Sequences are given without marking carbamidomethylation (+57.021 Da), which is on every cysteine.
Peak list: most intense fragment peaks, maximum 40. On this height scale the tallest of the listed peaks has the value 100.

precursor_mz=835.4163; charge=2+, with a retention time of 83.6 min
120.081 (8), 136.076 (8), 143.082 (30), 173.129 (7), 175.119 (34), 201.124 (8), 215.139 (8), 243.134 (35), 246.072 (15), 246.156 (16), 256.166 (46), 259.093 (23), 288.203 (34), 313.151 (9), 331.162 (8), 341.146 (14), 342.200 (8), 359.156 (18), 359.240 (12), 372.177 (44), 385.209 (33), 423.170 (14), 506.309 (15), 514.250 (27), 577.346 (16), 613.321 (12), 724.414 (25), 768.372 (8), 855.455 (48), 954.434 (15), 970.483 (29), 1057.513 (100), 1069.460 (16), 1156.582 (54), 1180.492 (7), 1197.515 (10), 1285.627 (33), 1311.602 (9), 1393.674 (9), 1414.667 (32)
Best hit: [Carbamyl]-VIEEVSDMFAFIAR
Est. probability: 0.99
Competing matches: -
Modified residues: carbamylation on the N-terminus
Calculated monoisotopic mass: 1668.8181 Da
Matched intensity: 77%
Bond coverage: 13 of 13
Species: Homo sapiens
Neutral mass: 1668.818 Da
Order taken from the database: none
Marked peaks:
175.119	y1
246.156	y2
359.240	y3
506.309	y4
577.346	y5
724.414	y6
855.455	y7
970.483	y8
1057.513	y9
1156.582	y10
1285.627	y11
1414.667	y12
143.082	b1
256.166	b2
385.209	b3
514.250	b4
613.321	b5
1311.602	b11
215.139	IE-CO internal
243.134	IE internal
259.093	EE internal
372.177	IEE internal
120.081	imm. F

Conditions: Sample origin: Homo sapiens. Sample conditions: clinical group: histologically normal; time: adult; material: CD4+ T cells; extract: basic reversed-phase peptide fractionation; method: basic reversed-phase fractionation, LTQ Orbitrap Elite; fraction: 01. Proteolysis was carried out with trypsin. Ions fragmented via HCD.